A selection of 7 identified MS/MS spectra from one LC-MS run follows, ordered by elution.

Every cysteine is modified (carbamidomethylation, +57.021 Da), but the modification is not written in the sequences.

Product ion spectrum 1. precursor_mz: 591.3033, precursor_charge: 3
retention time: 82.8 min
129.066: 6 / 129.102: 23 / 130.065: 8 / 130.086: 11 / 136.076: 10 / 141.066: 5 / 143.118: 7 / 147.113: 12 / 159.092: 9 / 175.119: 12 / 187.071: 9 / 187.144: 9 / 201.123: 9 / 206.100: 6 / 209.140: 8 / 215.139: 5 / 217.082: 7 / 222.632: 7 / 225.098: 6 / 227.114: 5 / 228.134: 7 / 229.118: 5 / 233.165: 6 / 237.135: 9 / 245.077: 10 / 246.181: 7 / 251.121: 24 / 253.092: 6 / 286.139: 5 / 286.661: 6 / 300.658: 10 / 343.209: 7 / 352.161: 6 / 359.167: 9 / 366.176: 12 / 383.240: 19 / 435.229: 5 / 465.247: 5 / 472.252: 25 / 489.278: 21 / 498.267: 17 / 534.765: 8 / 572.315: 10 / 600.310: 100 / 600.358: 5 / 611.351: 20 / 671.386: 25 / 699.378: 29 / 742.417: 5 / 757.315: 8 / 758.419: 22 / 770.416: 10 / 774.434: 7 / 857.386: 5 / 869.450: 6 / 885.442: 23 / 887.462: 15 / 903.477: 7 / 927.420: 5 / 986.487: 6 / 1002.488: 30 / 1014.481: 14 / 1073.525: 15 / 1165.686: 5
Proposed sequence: SRDLQVADEFLDHVK
Conf.: 0.99
Molecular formula: C77H122N22O26
Theoretical neutral mass: 1770.8901 Da
Mass error: -1.1 ppm
Cleavages seen: 12 of 14
Protein match: Complement component C9 (A0A8C4F532)
Residues: 362-376
Organism: Dicentrarchus labrax
Measured neutral mass: 1770.888 Da
Residues whose order the peaks leave open: S1-D3
Fragment ions:
b(5) 600.310
y(8) 1002.488
b(6) 699.378
a(6) 671.386
b(4) 472.252
b(8) 885.442
y(1)-H2O 129.102
y(6) 758.419
y(5) 611.351
y(3) 383.240
y(4) 498.267
y(9) 1073.525
y(7) 887.462
b(9) 1014.481
y(1) 147.113
int. LDH 366.176
y(1)-NH3 130.086
a(5) 572.315
int. DE 245.077
b(7) 770.416
b(5)^2 300.658
b(3) 359.167
int. AD 187.071
int. HV 237.135
int. DL-CO 201.123
int. HV-CO 209.140
int. QV 228.134
int. DE-CO 217.082
y(2) 246.181
int. DHV 352.161
int. DH-CO 225.098
a(9) 986.487
y(7)-H2O 869.450
int. DH 253.092
int. LDHV 465.247
b(2)-NH3 227.114
int. DL 229.118
y(7)-H2O^2 435.229
a(7) 742.417
int. VAD 286.139

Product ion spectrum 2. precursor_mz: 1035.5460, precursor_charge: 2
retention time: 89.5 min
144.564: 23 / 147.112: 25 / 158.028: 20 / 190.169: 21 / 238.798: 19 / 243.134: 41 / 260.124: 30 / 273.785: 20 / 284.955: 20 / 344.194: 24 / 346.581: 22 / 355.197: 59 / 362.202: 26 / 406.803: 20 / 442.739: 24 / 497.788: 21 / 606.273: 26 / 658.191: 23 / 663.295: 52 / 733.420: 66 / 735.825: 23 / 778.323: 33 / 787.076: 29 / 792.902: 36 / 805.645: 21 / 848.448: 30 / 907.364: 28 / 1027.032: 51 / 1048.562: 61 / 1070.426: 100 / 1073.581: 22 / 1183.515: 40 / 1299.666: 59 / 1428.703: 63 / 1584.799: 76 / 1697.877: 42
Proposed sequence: TASLIGVEGGHSLDSSLGTLR
Conf.: 0.90
Molecular formula: C87H148N26O32
Theoretical neutral mass: 2069.0753 Da
Mass error: +1.0 ppm
Cleavages seen: 8 of 20
Protein match: Dipeptidase (dpep1, A0A8C4I3W5)
Residues: 140-160
Organism: Dicentrarchus labrax
Measured neutral mass: 2069.077 Da
Residues whose order the peaks leave open: T1-S3, G6-V7, G9-H11, S12-L13, S15-R21
Fragment ions:
y(16) 1584.799
y(7) 733.420
y(14) 1428.703
y(10) 1048.562
b(4)-H2O 355.197
y(13) 1299.666
prec-NH3^2 1027.032
y(17) 1697.877
y(16)^2 792.902
y(8) 848.448
b(3) 260.124

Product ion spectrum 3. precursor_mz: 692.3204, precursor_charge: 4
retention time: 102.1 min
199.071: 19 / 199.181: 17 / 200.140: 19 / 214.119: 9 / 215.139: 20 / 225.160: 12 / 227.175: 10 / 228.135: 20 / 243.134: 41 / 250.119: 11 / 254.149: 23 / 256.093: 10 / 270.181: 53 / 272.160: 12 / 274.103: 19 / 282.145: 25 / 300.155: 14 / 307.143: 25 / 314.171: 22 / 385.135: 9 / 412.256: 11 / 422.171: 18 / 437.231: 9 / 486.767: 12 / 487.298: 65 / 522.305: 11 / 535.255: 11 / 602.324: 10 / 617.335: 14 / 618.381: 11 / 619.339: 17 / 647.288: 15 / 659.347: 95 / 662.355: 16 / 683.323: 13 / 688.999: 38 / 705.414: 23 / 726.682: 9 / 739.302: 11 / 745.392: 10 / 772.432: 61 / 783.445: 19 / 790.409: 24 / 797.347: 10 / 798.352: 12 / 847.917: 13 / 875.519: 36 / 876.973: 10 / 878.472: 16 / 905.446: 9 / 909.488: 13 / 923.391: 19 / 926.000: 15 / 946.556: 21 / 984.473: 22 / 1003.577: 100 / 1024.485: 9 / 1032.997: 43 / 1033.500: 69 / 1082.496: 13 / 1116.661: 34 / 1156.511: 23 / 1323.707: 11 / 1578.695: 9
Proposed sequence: EGLESGEPGTDDGRFYFHLGDALQR
Conf.: 0.90
Molecular formula: C120H176N34O42
Theoretical neutral mass: 2765.2681 Da
Mass error: -5.6 ppm
Cleavages seen: 10 of 24
Protein match: Aspartyl/asparaginyl beta-hydroxylase (unm_hu7910, A0A8P4GI56)
Residues: 499-523
Organism: Dicentrarchus labrax
Measured neutral mass: 2765.252 Da
Residues whose order the peaks leave open: E1-L3, E4-E7, G9-D11, G13-F17, A22-R25
Fragment ions:
y(6) 659.347
y(18)^2 13C 1033.500
y(4) 487.298
y(7) 772.432
y(18)^2 1032.997
y(18)^3 688.999
b(3)-H2O 282.145
y(13)^2 790.409
y(17)^2 984.473
int. ESG 274.103
b(3) 300.155
y(14)^2 847.917
y(8) 909.488
a(3) 272.160
y(5) 602.324
int. ESG-H2O 256.093
y(18)-NH3^2 1024.485

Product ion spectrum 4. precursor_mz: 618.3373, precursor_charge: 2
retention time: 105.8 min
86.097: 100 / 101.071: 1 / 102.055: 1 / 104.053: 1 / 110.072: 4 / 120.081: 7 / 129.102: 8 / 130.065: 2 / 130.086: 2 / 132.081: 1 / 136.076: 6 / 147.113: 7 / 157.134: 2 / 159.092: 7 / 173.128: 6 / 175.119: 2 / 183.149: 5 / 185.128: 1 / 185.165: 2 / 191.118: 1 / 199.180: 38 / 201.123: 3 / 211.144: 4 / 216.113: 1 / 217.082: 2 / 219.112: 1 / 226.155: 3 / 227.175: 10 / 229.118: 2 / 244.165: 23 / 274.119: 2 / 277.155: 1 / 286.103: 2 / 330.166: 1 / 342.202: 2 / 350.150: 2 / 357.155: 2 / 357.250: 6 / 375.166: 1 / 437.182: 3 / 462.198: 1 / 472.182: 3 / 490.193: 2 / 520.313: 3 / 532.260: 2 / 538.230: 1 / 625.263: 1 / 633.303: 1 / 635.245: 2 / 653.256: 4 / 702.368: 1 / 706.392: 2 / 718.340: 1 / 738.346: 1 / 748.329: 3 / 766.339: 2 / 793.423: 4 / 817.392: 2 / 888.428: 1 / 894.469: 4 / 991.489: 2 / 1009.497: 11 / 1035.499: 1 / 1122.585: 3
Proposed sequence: ILDTSWYLPK
Conf.: 0.99
Molecular formula: C60H90N12O16
Theoretical neutral mass: 1234.6598 Da
Mass error: +0.2 ppm
Cleavages seen: 9 of 9
Protein match: Sulfurtransferase (LOC127354484, A0A8P4KQJ4)
Residues: 26-35
Organism: Dicentrarchus labrax
Measured neutral mass: 1234.660 Da
Residues whose order the peaks leave open: none
Fragment ions:
imm L/I 86.097
a(2) 199.180
y(2) 244.165
y(8) 1009.497
b(2) 227.175
y(1)-H2O 129.102
imm W 159.092
y(1) 147.113
imm Y 136.076
y(3) 357.250
int. LP-CO 183.149
int. LP 211.144
y(6) 793.423
y(7) 894.469
y(2)-H2O 226.155
int. LD-CO 201.123
int. SWY 437.182
y(9) 1122.585
y(4) 520.313
y(5) 706.392
b(3) 342.202
int. DTSW 490.193
y(1)-NH3 130.086
int. LD 229.118
int. DT 217.082
int. SW 274.119
int. TSW-H2O 357.155
y(8)-H2O 991.489
int. WY 350.150
int. TSWY 538.230
int. LDT 330.166
int. TSW 375.166
int. YL 277.155

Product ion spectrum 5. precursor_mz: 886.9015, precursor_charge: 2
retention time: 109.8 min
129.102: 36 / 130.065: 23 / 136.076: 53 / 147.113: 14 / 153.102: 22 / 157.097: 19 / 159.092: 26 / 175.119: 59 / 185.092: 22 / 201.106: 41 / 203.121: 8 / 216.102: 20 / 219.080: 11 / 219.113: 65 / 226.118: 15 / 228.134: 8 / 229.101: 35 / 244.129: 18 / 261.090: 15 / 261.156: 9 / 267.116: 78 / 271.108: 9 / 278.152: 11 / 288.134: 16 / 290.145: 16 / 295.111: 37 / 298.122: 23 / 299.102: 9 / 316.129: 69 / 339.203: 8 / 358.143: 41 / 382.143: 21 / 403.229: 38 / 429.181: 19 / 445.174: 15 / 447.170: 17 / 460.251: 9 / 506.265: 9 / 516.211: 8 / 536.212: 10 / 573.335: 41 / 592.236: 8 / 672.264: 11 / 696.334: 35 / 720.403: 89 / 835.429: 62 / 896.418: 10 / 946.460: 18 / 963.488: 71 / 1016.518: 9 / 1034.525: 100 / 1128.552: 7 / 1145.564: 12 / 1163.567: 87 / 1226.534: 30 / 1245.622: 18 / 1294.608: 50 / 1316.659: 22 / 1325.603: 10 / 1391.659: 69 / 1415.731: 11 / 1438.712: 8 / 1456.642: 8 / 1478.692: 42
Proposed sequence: YMSPMEAQDFGIIDR
Conf.: 0.99
Molecular formula: C77H117N19O25S2
Theoretical neutral mass: 1771.7909 Da
Mass error: -1.4 ppm
Cleavages seen: 12 of 14
Protein match: ATP-dependent Clp protease proteolytic subunit (clpp, A0A8C4IQA2)
Residues: 201-215
Organism: Dicentrarchus labrax
Measured neutral mass: 1771.788 Da
Residues whose order the peaks leave open: Y1-M2, G11-I12
Fragment ions:
y(9) 1034.525
y(6) 720.403
y(10) 1163.567
a(2) 267.116
y(8) 963.488
y(12) 1391.659
y(7) 835.429
y(1) 175.119
imm Y 136.076
y(11) 1294.608
y(13) 1478.692
y(5) 573.335
int. PME 358.143
int. PM-CO 201.106
y(3) 403.229
b(2) 295.111
y(12)^2 696.334
int. PM 229.101
int. SP 185.092
b(3) 382.143
int. SP-CO 157.097
int. PMEA 429.181
y(8)-NH3 946.460
y(2) 290.145
int. SPME 445.174
int. ME 261.090
y(10)-H2O 1145.564
int. PMEAQD 672.264
int. MS 219.080
y(9)-H2O 1016.518
Apparently also in the isolation window: WEMVSNENFEEVMK, 2+, precursor 886.39. Ions: y(1) 147.113, y(2) 278.152, b(2) 316.129, b(3) 447.170, y(4) 506.265, y(7) 896.418, y(10) 1226.534, y(11) 1325.603, y(12) 1456.642

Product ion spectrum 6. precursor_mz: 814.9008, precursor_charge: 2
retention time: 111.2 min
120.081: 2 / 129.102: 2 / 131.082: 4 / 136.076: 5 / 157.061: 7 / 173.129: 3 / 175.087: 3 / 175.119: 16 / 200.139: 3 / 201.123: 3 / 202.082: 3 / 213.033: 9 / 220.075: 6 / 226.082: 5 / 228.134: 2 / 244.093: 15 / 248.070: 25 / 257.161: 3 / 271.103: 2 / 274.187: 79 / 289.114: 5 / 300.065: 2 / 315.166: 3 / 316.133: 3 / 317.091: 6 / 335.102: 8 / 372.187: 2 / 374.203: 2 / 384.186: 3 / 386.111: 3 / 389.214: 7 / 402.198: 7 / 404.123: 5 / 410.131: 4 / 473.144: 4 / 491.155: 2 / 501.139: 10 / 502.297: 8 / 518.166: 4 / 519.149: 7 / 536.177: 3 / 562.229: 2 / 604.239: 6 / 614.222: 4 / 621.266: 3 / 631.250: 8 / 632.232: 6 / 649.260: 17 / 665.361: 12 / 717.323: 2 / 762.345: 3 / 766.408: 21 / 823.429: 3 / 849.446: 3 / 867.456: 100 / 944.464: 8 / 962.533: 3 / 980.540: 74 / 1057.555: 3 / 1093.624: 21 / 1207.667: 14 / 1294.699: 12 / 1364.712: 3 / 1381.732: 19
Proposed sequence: SCSSNLITTYLDVR
Conf.: 0.99
Molecular formula: C68H113N19O25S
Theoretical neutral mass: 1627.7876 Da
Mass error: -0.3 ppm
Cleavages seen: 12 of 13
Protein match: Retinol dehydrogenase 3 (LOC127378845, A0A8C4HDH0)
Residues: 72-85
Organism: Dicentrarchus labrax
Measured neutral mass: 1627.787 Da
Residues whose order the peaks leave open: S1-C2
Fragment ions:
y(7) 867.456
y(2) 274.187
y(8) 980.540
b(2) 248.070
y(6) 766.408
y(9) 1093.624
y(12) 1381.732
b(6) 649.260
y(1) 175.119
y(10) 1207.667
y(5) 665.361
y(11) 1294.699
b(6)-H2O 631.250
b(3) 335.102
y(4) 502.297
int. SSNL 402.198
b(5)-NH3 519.149
y(3) 389.214
a(2) 220.075
b(3)-H2O 317.091
b(6)-NH3 632.232
b(4)-H2O 404.123
imm Y 136.076
int. SSN 289.114
b(5)-H2O 518.166
a(6) 621.266
b(5) 536.177
y(8)-H2O 962.533
int. SNL 315.166
int. SN 202.082
y(2)-NH3 257.161
y(12)-NH3 1364.712
y(7)-H2O 849.446
b(7) 762.345
int. NL-CO 200.139
y(3)-NH3 372.187
int. NL 228.134
int. SSN-H2O 271.103

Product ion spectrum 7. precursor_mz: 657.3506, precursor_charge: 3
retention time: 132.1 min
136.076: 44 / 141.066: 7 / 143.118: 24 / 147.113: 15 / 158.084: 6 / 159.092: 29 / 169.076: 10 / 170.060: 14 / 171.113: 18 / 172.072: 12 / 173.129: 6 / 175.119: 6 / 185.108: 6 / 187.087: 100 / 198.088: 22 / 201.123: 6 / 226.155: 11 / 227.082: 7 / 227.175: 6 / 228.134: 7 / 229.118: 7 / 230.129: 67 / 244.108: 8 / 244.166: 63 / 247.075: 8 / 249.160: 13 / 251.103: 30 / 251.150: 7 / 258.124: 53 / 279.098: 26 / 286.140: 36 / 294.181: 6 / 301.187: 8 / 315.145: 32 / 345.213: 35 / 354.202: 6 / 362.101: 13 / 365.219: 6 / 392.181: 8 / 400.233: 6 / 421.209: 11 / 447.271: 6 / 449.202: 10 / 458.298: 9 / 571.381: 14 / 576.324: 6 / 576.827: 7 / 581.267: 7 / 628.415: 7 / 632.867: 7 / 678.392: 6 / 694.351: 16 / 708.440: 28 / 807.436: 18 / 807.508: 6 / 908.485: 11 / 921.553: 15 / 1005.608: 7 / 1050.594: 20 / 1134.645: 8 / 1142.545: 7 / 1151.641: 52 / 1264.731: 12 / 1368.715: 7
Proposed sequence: AWGLDYLTENVHLITPK
Conf.: 0.99
Molecular formula: C92H140N22O26
Theoretical neutral mass: 1969.0309 Da
Mass error: -0.5 ppm
Cleavages seen: 13 of 16
Protein match: thiopurine S-methyltransferase (LOC127357923, A0A8C4GSQ7)
Residues: 245-261
Organism: Dicentrarchus labrax
Measured neutral mass: 1969.030 Da
Residues whose order the peaks leave open: A1-W2, L4-Y6
Fragment ions:
a(2) 230.129
y(2) 244.166
b(2) 258.124
y(10) 1151.641
imm Y 136.076
int. GLD 286.140
y(3) 345.213
b(3) 315.145
int. DY-CO 251.103
imm W 159.092
y(6) 708.440
int. DY 279.098
int. GL-CO 143.118
y(9) 1050.594
int. GL 171.113
y(1) 147.113
y(8) 921.553
y(5) 571.381
y(11) 1264.731
y(2)-H2O 226.155
int. GLDY 449.202
y(4) 458.298
int. WG 244.108
int. LDY 392.181
int. HL 251.150
y(10)^2 13C 576.827
y(11)^2 632.867
int. LD 229.118
int. LD-CO 201.123
int. LI 227.175
y(10)^2 576.324
y(7) 807.508

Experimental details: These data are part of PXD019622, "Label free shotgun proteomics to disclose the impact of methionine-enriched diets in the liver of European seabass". The sample was taken from Dicentrarchus labrax. Conditions of this sample: material: liver; time: 85 days of feeding. Proteins were cut into peptides with trypsin. Data were collected on Q Exactive.